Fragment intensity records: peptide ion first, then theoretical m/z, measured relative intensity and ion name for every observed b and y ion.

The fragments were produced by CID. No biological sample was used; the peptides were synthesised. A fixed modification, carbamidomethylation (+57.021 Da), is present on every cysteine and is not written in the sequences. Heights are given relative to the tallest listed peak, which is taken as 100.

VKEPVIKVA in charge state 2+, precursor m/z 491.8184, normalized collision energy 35
[189.12,7.0] [y2]
[228.17,34.0] [b2]
[317.22,13.0] [y3]
[333.71,2.0] [b6^2]
[357.21,57.0] [b3]
[378.24,2.0] [y7^2]
[397.76,9.0] [b7^2]
[430.30,10.0] [y4]
[442.28,26.0] [y8^2]
[447.29,61.0] [b8^2]
[454.27,14.0] [b4]
[529.37,3.0] [y5]
[553.33,4.0] [b5]
[626.42,100.0] [y6]
[666.42,22.0] [b6]
[755.47,62.0] [y7]
[794.51,26.0] [b7]
[893.58,2.0] [b8]

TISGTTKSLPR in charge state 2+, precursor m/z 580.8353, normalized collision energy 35
[215.14,6.0] [b2]
[272.17,7.0] [y2]
[302.17,2.0] [b3]
[385.26,5.0] [y3]
[401.74,2.0] [y7^2]
[430.25,9.0] [y8^2]
[472.29,19.0] [y4]
[473.77,100.0] [y9^2]
[530.31,5.0] [y10^2]
[561.29,1.0] [b6]
[600.38,9.0] [y5]
[689.38,2.0] [b7]
[701.43,13.0] [y6]
[776.41,3.0] [b8]
[802.48,5.0] [y7]
[859.50,10.0] [y8]
[889.50,4.0] [b9]
[946.53,54.0] [y9]

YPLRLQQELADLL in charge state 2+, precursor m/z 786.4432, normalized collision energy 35
[245.19,1.0] [y2]
[431.25,1.0] [y4]
[530.31,3.0] [b4]
[544.33,1.0] [y5]
[571.32,6.0] [b9^2]
[606.84,4.0] [b10^2]
[643.39,4.0] [b5]
[656.39,5.0] [y11^2]
[664.35,100.0] [b11^2]
[673.38,3.0] [y6]
[704.91,1.0] [y12^2]
[720.90,29.0] [b12^2]
[771.45,5.0] [b6]
[801.44,1.0] [y7]
[899.51,5.0] [b7]
[1028.55,7.0] [b8]
[1141.64,9.0] [b9]
[1212.67,8.0] [b10]
[1327.70,6.0] [b11]

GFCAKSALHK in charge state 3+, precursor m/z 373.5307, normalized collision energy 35
[147.11,3.0] [y1]
[205.10,12.0] [b2]
[278.17,3.0] [y5^2]
[282.63,3.0] [b5^2]
[284.17,2.0] [y2]
[342.21,2.0] [y6^2]
[361.67,13.0] [b7^2]
[365.13,5.0] [b3]
[397.26,3.0] [y3]
[436.16,2.0] [b4]
[457.75,100.0] [y8^2]
[468.29,3.0] [y4]
[486.74,12.0] [b9^2]
[531.28,4.0] [y9^2]
[555.32,6.0] [y5]

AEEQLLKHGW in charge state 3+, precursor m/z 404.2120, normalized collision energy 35
[201.09,13.0] [b2]
[262.12,2.0] [y2]
[377.22,1.0] [y6^2]
[441.25,3.0] [y7^2]
[503.77,3.0] [b9^2]
[505.77,100.0] [y8^2]
[527.27,2.0] [y4]
[570.30,17.0] [y9^2]
[571.27,13.0] [b5]
[640.36,1.0] [y5]

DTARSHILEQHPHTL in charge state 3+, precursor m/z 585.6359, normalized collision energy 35
[233.15,14.3] [y2]
[334.66,10.7] [b6^2]
[366.69,3.6] [y6^2]
[370.21,10.7] [y3]
[391.20,28.6] [b7^2]
[444.22,7.1] [b4]
[447.74,28.6] [b8^2]
[467.26,21.4] [y4]
[487.76,10.7] [y8^2]
[512.26,46.4] [b9^2]
[531.25,7.1] [b5]
[544.30,25.0] [y9^2]
[576.29,100.0] [b10^2]
[604.32,3.6] [y5]
[644.82,35.7] [b11^2]
[656.34,7.1] [y11^2]
[668.31,35.7] [b6]
[693.35,10.7] [b12^2]
[732.38,10.7] [y6]
[761.88,21.4] [b13^2]
[769.91,10.7] [y13^2]
[781.40,17.9] [b7]
[812.40,14.3] [b14^2]
[861.42,10.7] [y7]
[894.48,7.1] [b8]
[974.51,14.3] [y8]
[1023.52,7.1] [b9]
[1151.58,7.1] [b10]